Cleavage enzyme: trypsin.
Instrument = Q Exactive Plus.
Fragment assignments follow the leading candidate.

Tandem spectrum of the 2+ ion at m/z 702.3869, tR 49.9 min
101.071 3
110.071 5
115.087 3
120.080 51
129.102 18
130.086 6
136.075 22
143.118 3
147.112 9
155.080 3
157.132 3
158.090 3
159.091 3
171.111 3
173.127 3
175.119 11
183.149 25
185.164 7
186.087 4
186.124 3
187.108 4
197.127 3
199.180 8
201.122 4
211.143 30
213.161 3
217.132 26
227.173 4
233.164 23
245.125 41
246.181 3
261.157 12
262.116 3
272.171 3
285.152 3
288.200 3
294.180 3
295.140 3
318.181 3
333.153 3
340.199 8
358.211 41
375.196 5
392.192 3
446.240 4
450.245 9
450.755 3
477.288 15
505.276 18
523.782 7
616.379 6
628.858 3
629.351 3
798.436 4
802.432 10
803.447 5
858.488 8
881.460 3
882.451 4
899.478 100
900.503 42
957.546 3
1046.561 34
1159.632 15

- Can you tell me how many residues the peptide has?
  The peptide is 12 residues long.

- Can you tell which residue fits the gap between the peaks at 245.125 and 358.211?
  Delta = 113.086; match: leucine or isoleucine (L/I) (residue mass 113.084).

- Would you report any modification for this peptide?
  No reportable modification.

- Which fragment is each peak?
  imm Q 101.071, imm F 120.080, internal PG 155.080, y1-NH3 158.090, internal TV-CO 173.127, y1 175.119, internal PI-CO 183.149, internal TV 201.122, internal PI 211.143, a2 217.132, internal IF-CO 233.164, b2 245.125, internal IF 261.157, y2 288.200, b3-H2O 340.199, b3 358.211, y8++ 450.245, b4 505.276, y9++ 523.782, y5 616.379, y11++ 628.858, y7 802.432, y8-H2O 881.460, y8-NH3 882.451, y8 899.478, y9 1046.561, y10 1159.632

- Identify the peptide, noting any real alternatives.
  FPIFPGETVQLR
Match confidence: confident

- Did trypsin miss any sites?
  Missed cleavages: none.